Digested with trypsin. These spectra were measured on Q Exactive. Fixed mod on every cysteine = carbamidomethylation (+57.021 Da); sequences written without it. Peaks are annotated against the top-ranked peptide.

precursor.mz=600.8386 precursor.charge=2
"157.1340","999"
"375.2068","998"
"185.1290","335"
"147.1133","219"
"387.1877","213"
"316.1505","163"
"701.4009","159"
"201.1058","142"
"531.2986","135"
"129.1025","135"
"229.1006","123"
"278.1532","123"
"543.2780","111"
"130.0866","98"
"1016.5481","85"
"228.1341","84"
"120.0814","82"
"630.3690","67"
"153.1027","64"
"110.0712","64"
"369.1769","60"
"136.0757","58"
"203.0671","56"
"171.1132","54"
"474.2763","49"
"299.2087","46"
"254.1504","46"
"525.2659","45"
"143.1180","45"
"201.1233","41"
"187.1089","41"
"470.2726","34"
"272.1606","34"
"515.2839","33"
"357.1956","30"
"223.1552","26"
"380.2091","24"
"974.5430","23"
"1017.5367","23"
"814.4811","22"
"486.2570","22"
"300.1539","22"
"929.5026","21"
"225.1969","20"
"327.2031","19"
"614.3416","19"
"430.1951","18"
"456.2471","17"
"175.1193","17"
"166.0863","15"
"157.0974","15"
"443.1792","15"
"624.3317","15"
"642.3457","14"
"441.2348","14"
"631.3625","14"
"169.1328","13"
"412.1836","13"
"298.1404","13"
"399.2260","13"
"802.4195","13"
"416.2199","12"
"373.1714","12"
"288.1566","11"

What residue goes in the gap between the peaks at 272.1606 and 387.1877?
Subtraction gives 115.0271, which matches the residue mass of aspartate (D) (115.0269).

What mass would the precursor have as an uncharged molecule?
Neutral mass = 2 × (m/z − 1.00728) = 1199.663 Da.

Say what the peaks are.
m/z 147.11: y1
m/z 278.15: y2
m/z 375.21: y3
m/z 474.28: y4
m/z 531.30: y5
m/z 630.37: y6
m/z 701.40: y7
m/z 814.48: y8
m/z 929.50: y9
m/z 1016.55: y10
m/z 185.13: b2
m/z 272.16: b3
m/z 387.19: b4
m/z 129.10: y1-18
m/z 130.09: y1-17
m/z 357.20: y3-18
m/z 254.15: b3-18
m/z 369.18: b4-18
m/z 157.13: a2
m/z 143.12: internal-AV-28
m/z 157.10: internal-VG
m/z 171.11: internal-AV
m/z 201.11: internal-PM-28
m/z 201.12: internal-IS
m/z 203.07: internal-SD
m/z 228.13: internal-AVG
m/z 229.10: internal-PM
m/z 298.14: internal-ISD-18
m/z 300.15: internal-DIA
m/z 316.15: internal-ISD
m/z 327.20: internal-AVGV
m/z 399.23: internal-DIAV

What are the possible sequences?
AISDIAVGVPMK
Confidence in the match: very strong
Close rivals: -

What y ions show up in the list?
y1, y2, y3, y4, y5, y6, y7, y8, y9 and y10.

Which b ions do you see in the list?
b2, b3 and b4.

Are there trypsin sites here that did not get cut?
No site was missed.

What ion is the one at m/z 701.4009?
The ion y7 gives the peak at m/z 701.4009; it corresponds to the last 7 residues (AVGVPMK), charge 1+.